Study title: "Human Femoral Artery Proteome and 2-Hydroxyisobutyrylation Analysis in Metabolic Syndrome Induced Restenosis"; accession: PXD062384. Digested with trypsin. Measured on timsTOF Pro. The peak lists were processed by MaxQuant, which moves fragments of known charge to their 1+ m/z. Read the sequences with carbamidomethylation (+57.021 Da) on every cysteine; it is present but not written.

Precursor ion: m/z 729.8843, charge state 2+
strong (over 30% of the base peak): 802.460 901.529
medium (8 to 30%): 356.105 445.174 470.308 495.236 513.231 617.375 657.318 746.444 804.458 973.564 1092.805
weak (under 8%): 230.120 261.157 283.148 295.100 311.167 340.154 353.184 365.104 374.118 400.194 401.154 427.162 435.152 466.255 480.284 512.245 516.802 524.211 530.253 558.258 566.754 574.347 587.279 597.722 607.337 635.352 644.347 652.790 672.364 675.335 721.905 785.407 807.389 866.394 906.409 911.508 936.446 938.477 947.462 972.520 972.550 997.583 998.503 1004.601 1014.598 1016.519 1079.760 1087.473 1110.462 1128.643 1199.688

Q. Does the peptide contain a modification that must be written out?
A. No, none.

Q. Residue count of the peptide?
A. The peptide has 14 residues.

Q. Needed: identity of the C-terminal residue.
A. Arginine, symbol R.

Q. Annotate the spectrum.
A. b(5)-H2O at 427.16; b(5) at 445.17; y(4) at 470.31; a(6) at 530.25; b(6) at 558.26; y(5) at 617.38; y(12)-NH3²⁺ at 635.35; b(7) at 657.32; y(13)²⁺ at 672.36; y(7) at 802.46; y(8) at 901.53; y(9)-NH3 at 997.58; y(9) at 1014.60; y(10) at 1128.64; y(11) at 1199.69

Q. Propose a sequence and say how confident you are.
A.
* DGSANLVGQFPVVR, probability 0.90